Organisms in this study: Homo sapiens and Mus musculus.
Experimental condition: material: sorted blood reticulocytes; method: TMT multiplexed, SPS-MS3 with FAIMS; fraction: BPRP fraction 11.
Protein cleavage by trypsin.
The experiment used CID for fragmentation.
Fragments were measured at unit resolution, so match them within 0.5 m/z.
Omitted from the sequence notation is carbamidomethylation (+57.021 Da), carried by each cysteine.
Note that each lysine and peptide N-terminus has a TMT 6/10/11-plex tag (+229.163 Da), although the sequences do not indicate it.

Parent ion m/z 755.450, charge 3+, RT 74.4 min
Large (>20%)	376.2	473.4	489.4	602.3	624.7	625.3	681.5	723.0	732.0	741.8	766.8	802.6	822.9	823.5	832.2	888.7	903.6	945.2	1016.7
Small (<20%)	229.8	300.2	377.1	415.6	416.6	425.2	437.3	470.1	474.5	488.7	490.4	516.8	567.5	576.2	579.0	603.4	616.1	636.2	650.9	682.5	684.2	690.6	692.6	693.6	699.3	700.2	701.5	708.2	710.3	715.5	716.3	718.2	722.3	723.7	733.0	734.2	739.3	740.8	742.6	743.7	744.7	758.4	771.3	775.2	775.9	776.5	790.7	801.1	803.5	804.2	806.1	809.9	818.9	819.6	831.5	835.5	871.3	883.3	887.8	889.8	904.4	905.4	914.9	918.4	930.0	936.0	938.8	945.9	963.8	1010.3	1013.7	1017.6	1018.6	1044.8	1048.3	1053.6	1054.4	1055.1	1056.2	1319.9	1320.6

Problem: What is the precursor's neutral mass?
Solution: 2263.328 Da, found by subtracting 1.00728 from the m/z and multiplying the difference by 3.

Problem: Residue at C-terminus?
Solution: Lysine [K].

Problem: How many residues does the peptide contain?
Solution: 14 residues.

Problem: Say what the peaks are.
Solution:
mz,ion
376.2,y1
489.4,y2
602.3,y3
715.5,y4
802.6,y5
903.6,y6
1016.7,y7
1319.9,y10
718.2,y11++
701.5,b2
473.4,b4++
625.3,b7++
681.5,b8++
732.0,b9++
775.9,b10++
832.2,b11++
888.7,b12++
945.2,b13++
723.0,b9-H2O++
822.9,b11-H2O++
377.1,y1 13C
490.4,y2 13C
603.4,y3 13C
716.3,y4 13C
803.5,y5 13C
904.4,y6 13C
1017.6,y7 13C

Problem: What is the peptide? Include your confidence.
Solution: NKEDSTDITSILLK, confident, 99%

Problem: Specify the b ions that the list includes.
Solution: b2, b4, b7, b8, b9, b10, b11, b12 and b13.

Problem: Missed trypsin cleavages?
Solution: 1 missed: after K2.

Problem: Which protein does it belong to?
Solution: E3 ubiquitin-protein ligase HACE1 (Hace1, Q3U0D9, Mus musculus), residues 381 to 394.

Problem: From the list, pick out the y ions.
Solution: y1, y2, y3, y4, y5, y6, y7, y10 and y11.